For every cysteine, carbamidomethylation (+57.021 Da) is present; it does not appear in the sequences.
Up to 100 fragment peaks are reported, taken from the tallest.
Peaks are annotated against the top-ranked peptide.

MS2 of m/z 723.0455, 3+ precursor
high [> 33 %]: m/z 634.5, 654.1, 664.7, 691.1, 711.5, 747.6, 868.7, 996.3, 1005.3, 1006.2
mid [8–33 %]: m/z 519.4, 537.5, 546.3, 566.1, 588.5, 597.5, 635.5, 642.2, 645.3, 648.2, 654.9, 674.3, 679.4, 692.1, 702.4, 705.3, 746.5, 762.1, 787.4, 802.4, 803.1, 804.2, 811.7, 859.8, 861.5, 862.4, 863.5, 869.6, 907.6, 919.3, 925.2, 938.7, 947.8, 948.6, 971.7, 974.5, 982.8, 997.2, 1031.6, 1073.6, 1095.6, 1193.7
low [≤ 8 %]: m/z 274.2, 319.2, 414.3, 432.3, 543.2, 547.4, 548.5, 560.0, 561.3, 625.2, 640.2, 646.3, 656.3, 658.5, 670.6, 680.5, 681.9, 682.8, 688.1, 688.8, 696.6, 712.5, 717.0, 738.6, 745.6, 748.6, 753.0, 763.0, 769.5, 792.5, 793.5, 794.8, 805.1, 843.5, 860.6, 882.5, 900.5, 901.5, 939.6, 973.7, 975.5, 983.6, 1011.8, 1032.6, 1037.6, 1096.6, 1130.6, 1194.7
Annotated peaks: y19(2+) 1005.3 | b14(2+) 711.5 | y16(2+) or b17(2+) 868.7 | y14(2+) 747.6 | b13(2+) 654.1 | y12(2+) 634.5 | y13(2+) 691.1 | y15(2+) 804.2 | y8 861.5 | y6 645.3 | y18(2+) 947.8 | b12(2+) 597.5 | y5 546.3 | b15(2+) 762.1 | b19(2+) 982.8 | b18(2+) 925.2 | y7 746.5 | b16(2+) 811.7 | y8 isotope 862.4 | y9 974.5 | y10 1031.6 | b14-18(2+) 702.4 | b12 1193.7 | y17(2+) 919.3 | b7 674.3 | y18-18(2+) 938.7 | b12-18(2+) 588.5 | b16-18(2+) 802.4 | b8 787.4 | b10(2+) 519.4 | y11(2+) 566.1 | y8-18 843.5 | b9 900.5 | b8-18 769.5 | b6-18 543.2 | y5 isotope 547.4 | b10 1037.6 | b6 561.3 | y10 isotope 1032.6 | y6 isotope 646.3 | b9-18 882.5 | b7-18 656.3 | y9 isotope 975.5 | b12 isotope 1194.7 | b3 274.2 | b9 isotope 901.5 | y3 319.2 | y11 1130.6
Peptide call: SADGTELLIHVGIDTVNLDGK (almost certain)
Chemical formula: C93H155N25O34
Calculated monoisotopic mass: 2166.1168 Da
Precursor error: -1.0 ppm
Backbone bonds with an ion: 16 of 20
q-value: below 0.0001
Order taken from the database: S1-A2, T5-E6, N17-L18, G20-K21

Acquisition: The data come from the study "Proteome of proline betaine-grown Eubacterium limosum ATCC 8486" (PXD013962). Sample source (organism): Eubacterium limosum. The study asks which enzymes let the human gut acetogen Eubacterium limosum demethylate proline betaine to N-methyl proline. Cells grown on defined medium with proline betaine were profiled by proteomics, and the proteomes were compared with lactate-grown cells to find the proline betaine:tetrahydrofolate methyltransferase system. Sample details: strain: ATCC 8486; material: cells; medium: defined medium with 50 mM proline betaine; treatment: growth substrate proline betaine. The proteins underwent trypsin digestion. The instrument used was Orbitrap Fusion. MS2 resolution: low (0.5 m/z tolerance).